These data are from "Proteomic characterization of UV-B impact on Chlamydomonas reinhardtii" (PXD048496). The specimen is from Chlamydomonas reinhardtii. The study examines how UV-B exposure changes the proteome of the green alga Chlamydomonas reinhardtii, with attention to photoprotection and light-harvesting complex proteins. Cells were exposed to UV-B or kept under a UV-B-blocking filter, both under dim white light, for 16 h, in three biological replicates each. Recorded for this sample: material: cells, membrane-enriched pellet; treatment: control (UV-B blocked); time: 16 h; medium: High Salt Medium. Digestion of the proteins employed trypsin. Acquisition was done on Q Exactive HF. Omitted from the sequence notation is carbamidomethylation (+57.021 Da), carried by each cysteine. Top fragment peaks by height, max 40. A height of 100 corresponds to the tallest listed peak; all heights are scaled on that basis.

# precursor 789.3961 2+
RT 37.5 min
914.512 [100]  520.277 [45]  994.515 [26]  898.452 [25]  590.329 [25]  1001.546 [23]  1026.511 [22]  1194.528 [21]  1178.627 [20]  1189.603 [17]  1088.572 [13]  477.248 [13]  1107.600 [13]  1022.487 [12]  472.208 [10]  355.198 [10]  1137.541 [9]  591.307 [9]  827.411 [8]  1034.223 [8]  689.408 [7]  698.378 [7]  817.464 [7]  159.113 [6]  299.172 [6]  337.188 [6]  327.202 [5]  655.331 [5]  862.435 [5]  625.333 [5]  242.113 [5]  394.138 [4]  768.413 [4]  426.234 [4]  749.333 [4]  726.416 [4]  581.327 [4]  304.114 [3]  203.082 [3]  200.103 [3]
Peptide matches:
1. SVSDTSSPGAVLGCLK [0.99]
Elemental formula: C65H112N18O25S
Mass error: +0.6 ppm
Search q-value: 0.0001
Protein match: Golgi apparatus protein 1 (CHLRE_01g005050v5, A8JFZ2)
Location: 138-153
Precursor neutral mass: 1576.778 Da
Stretches of unproven order: S1-D4, G9-A10, G13-K16
Annotation: a2 = 159.113, int(SPG) = 242.113, int(SDT) = 304.114, b5-H2O = 472.208, y4 = 477.248, y5 = 590.329, y6 = 689.408, y8 = 817.464, y9 = 914.512, y10 = 1001.546, y11 = 1088.572, y12 = 1189.603